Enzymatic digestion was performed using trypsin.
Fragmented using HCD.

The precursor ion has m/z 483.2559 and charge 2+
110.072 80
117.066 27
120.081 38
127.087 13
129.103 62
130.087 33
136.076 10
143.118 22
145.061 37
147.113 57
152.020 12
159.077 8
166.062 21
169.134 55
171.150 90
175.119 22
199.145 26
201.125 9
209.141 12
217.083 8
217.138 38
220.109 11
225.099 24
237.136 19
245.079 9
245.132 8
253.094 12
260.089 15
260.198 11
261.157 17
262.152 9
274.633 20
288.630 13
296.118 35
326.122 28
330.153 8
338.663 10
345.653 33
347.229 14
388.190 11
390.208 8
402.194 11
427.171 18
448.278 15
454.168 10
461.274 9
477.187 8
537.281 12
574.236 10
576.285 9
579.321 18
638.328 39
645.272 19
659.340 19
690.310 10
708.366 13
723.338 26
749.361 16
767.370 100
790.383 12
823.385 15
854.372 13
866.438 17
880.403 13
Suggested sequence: VVETFQSR (almost certain)
Cleavages seen: 7 of 7
Precursor neutral mass: 964.497 Da
Stretches of unproven order: none
Fragment ions: y1 175.119, y2 262.152, y3 390.208, y4 537.281, y5 638.328, y6 767.370, y7 866.438, b2 199.145, y6-18 749.361, a2 171.150, imm(F) 120.081
Likely co-fragmented peptide: SGDEMTSLK, 2+, precursor 484.22. Ions: b2 145.061, y1 147.113, b3 260.089, y2 260.198, y3 347.229, y4 448.278, y5 579.321, y6 708.366, y7 823.385